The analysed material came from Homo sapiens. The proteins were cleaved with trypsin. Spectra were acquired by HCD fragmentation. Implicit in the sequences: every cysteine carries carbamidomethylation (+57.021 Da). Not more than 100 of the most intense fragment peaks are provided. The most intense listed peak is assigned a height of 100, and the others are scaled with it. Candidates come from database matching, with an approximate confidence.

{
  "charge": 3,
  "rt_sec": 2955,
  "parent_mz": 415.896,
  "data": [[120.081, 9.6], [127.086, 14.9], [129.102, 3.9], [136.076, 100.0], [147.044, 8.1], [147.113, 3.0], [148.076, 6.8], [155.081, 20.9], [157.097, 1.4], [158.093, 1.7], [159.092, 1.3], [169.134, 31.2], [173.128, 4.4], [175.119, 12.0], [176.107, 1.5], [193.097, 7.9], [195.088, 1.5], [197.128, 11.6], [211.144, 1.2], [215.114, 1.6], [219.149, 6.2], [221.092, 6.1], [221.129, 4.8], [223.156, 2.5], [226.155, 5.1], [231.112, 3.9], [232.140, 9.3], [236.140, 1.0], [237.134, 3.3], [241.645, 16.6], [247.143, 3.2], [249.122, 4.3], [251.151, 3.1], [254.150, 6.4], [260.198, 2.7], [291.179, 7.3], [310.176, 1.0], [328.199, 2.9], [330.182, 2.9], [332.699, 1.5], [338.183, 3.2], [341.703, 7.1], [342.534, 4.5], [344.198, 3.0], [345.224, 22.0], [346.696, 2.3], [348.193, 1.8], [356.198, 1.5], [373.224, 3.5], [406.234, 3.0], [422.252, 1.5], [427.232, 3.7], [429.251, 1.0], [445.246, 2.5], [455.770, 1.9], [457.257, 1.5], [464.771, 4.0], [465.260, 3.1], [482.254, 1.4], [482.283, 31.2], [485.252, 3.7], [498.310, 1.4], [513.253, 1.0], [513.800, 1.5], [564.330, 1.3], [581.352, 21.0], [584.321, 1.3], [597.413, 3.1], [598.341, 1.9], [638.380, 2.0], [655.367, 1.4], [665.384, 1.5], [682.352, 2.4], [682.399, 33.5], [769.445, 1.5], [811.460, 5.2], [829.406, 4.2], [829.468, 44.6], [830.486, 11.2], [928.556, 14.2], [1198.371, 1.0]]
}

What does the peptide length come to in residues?
The peptide has 11 residues.

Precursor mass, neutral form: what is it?
Result 1244.666 Da; calc: (m/z − 1.00728) × 3.

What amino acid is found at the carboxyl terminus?
Arginine (R).

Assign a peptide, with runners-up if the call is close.
YGPVFTVHLGR (high, 99%)

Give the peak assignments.
immonium F = 120.081, GP-CO internal = 127.086, immonium Y = 136.076, GP internal = 155.081, y1-NH3 = 158.093, PV-CO internal = 169.134, y1 = 175.119, a2 = 193.097, PV internal = 197.128, y2-NH3 = 215.114, VF-CO internal = 219.149, b2 = 221.092, FT-CO internal = 221.129, HL-CO internal = 223.156, FT-H2O internal = 231.112, y2 = 232.140, VH internal = 237.134, y4²⁺ = 241.645, VF internal = 247.143, FT internal = 249.122, HL internal = 251.151, GPV internal = 254.150, y5²⁺ = 291.179, y3-NH3 = 328.199, VFT-H2O internal = 330.182, y6-H2O²⁺ = 332.699, TVH internal = 338.183, y6²⁺ = 341.703, y9³⁺ = 342.534, PVF internal = 344.198, y3 = 345.224, VFT internal = 348.193, y7-H2O²⁺ = 406.234, PVFT internal = 445.246, y8-H2O²⁺ = 455.770, y8²⁺ = 464.771, y4-NH3 = 465.260, y4 = 482.283, FTVH internal = 485.252, y5-NH3 = 564.330, y5 = 581.352, y6 = 682.399, y7-H2O = 811.460, y7 = 829.468